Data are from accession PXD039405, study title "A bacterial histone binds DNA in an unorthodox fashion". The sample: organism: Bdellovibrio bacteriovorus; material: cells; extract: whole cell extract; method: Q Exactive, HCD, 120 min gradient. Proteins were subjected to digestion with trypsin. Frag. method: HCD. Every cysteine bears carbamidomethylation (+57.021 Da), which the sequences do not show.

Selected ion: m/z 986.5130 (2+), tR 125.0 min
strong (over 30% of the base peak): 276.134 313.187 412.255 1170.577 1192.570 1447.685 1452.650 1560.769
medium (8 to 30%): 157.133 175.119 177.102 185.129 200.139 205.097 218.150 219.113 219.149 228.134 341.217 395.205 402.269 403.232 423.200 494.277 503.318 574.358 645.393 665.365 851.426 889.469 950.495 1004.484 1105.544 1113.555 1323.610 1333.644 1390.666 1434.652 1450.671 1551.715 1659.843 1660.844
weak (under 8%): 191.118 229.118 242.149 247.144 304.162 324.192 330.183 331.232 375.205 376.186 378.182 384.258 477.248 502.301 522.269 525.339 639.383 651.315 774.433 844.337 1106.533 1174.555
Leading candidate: AIQVLGGYGYVGEYVVER
Certainty: near certain
Formula: C91H138N22O27
Precursor error: +0.6 ppm
Cleavages seen: 15 of 17
Matched peaks:
m/z 1447.685: y13
m/z 313.187: b3
m/z 1560.769: y14
m/z 1170.577: y10
m/z 412.255: b4
m/z 851.426: y7
m/z 1390.666: y12
m/z 1660.844: y15 M+1
m/z 950.495: y8
m/z 1333.644: y11
m/z 157.133: a2
m/z 185.129: b2
m/z 1659.843: y15
m/z 228.134: internal-QV
m/z 1113.555: y9
m/z 175.119: y1
m/z 200.139: internal-QV-CO
m/z 665.365: y5
m/z 341.217: internal-IQV
m/z 403.232: y3
m/z 304.162: y2
m/z 384.258: a4
m/z 242.149: internal-IQ
m/z 502.301: y4
m/z 229.118: internal-VE
m/z 525.339: b5
m/z 639.383: b7
Another precursor seems to contribute: GFAFVEMSTDDEAATAIAK, 2+, precursor 987.46. Ions: b2 205.097, y2 218.150, b3 276.134, y3 331.232, y4 402.269, b4 423.200, y5 503.318, b5 522.269, y6 574.358, y7 645.393, b6 651.315, y8 774.433, y9 889.469, y10 1004.484, y11 1105.544, y12 1192.570, y13 1323.610, y14 1452.650, y15 1551.715